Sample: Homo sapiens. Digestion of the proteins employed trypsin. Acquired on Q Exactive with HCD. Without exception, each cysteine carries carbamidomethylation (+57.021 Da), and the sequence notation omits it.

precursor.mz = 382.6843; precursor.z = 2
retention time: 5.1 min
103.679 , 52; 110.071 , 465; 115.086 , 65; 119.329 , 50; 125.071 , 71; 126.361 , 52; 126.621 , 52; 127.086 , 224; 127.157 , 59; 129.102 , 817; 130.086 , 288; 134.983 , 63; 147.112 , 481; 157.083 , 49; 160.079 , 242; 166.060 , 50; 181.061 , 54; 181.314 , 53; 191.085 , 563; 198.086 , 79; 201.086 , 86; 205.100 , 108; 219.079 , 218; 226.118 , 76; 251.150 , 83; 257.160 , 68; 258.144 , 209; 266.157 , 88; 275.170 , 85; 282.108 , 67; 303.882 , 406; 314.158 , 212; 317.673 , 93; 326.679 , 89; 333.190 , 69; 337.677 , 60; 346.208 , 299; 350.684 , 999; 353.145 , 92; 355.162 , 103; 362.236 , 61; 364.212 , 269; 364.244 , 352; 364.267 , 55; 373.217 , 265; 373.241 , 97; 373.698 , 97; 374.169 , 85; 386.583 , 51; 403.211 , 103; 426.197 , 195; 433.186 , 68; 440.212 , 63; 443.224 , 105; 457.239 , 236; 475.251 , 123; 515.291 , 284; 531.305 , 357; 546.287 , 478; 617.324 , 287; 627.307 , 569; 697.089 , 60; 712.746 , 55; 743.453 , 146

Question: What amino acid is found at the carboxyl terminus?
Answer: That is lysine (K).

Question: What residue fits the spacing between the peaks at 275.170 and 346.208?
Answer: Observed difference: 71.038. Matching residue: alanine (A). Residue mass: 71.037.

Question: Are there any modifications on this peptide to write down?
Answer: Yes, specifically oxidation on M1.

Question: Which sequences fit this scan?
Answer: M[Oxidation]AAEAQK
Assignment confidence: 0.99

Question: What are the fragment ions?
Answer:
129.102: y1-H2O
130.086: y1-NH3
147.112: y1
191.085: a2
219.079: b2
226.118: b3-CH4SO
257.160: y2-H2O
258.144: y2-NH3
275.170: y2
346.208: y3
350.684: parent-CH4SO^2+
355.162: b4-CH4SO
374.169: parent-NH3^2+
426.197: b5-CH4SO
457.239: y4-H2O
475.251: y4
546.287: y5
617.324: y6

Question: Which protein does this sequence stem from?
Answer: Myosin-6 (MYH6, P13533), residues 1637 to 1643; the same sequence is also encoded elsewhere (other genes: 1).